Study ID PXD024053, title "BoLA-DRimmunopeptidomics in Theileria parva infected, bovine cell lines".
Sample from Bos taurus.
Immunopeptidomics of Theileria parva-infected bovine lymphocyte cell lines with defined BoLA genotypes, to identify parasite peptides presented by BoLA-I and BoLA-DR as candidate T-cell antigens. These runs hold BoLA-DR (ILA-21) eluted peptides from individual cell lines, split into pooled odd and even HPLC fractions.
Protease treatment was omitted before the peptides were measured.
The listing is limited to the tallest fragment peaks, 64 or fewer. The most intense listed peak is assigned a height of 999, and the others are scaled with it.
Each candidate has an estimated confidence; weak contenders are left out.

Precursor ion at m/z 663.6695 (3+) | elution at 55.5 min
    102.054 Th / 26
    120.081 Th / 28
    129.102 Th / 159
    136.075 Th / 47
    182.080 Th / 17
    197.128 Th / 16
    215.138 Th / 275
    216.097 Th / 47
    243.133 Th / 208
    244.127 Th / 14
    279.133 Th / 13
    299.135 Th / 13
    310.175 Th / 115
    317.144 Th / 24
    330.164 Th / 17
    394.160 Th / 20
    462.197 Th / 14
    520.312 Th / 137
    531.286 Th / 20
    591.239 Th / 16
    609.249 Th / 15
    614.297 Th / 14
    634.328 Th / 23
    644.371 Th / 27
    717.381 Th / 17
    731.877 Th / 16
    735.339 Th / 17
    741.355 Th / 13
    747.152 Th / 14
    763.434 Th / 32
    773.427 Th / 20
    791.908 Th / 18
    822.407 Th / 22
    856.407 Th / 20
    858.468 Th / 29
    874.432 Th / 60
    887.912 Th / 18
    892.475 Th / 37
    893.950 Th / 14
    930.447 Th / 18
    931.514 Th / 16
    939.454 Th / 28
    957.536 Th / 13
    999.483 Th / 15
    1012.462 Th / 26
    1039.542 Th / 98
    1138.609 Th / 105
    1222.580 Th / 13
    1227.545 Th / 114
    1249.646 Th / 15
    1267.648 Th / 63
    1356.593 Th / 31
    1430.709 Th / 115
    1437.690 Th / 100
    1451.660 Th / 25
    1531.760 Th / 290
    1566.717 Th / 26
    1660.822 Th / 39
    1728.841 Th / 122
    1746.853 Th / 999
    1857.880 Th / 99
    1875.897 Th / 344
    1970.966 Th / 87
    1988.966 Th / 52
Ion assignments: immonium E 102.054 | immonium F 120.081 | immonium Y 136.075 | y1 182.080 | a2 215.138 | int SQ 216.097 | b2 243.133 | int KD 244.127 | int SQT-H2O 299.135 | y2 310.175 | int SQT 317.144 | b3 330.164 | int TYE 394.160 | y4 520.312 | y10++ 634.328 | b12++ 735.339 | y6 763.434 | y7 892.475 | y8 1039.542 | y9 1138.609 | y10-H2O 1249.646 | y10 1267.648 | y11 1430.709 | b12-H2O 1451.660 | y12 1531.760 | b13 1566.717 | y14-H2O 1728.841 | y14 1746.853 | y15-H2O 1857.880 | y15 1875.897 | prec 1988.966
Top candidate: LESQTYEVFEKDPIKY (secure, 99%)
Modified residues: none
Elemental formula: C92H137N19O30
Calculated monoisotopic mass: 1987.9779 Da
Mass error: +4.4 ppm
Explained intensity: 77%
Bond coverage: 14 of 15
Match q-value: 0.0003
Protein match: Protein arginine N-methyltransferase 5 (PRMT5, A7YW45)
Precursor neutral mass: 1987.987 Da
Residues the ladder does not order: K11-D12